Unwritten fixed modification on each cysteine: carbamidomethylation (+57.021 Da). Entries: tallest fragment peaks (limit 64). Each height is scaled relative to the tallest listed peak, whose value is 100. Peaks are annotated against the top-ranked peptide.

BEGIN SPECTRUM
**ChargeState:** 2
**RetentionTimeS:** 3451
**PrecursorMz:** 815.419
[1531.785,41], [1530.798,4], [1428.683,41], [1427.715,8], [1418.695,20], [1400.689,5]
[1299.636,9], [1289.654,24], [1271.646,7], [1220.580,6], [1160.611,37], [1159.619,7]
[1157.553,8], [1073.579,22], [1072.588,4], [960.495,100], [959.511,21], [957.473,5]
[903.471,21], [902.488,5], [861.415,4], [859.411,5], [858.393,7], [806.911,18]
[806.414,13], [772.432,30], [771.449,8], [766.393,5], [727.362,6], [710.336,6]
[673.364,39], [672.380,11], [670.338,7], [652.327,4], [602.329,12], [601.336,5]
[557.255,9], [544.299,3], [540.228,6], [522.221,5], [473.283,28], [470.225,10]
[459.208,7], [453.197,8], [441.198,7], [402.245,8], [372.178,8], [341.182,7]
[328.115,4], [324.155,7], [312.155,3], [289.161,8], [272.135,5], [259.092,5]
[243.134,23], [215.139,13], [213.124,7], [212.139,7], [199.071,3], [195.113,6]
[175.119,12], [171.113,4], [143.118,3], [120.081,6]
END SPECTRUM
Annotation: 473.283 y4 | 959.511 y9 | 806.911 p-NH3²⁺ | 806.414 p-H2O²⁺ | 175.119 y1 | 672.380 y6 | 372.178 int(LEE) | 771.449 y7 | 402.245 y3 | 1157.553 b11 | 453.197 b4-H2O | 289.161 y2 | 459.208 int(LEES) | 213.124 b2 | 1159.619 y11 | 1271.646 y12-NH3 | 324.155 b3-H2O | 540.228 b5-H2O | 195.113 b2-H2O | 710.336 b7-H2O | 601.336 y5 | 1400.689 y13-NH3 | 272.135 y2-NH3 | 902.488 y8 | 1072.588 y10 | 1530.798 y14
Candidate peptides:
1. [Acetyl]-GLEESLGMVAQALNR: very strong, 99%
Bond coverage: 13 of 14 | Species: Homo sapiens | Precursor neutral mass: 1628.823 Da

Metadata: This one is from Homo sapiens. The peptides result from digestion with trypsin. Which fragmentation method? HCD.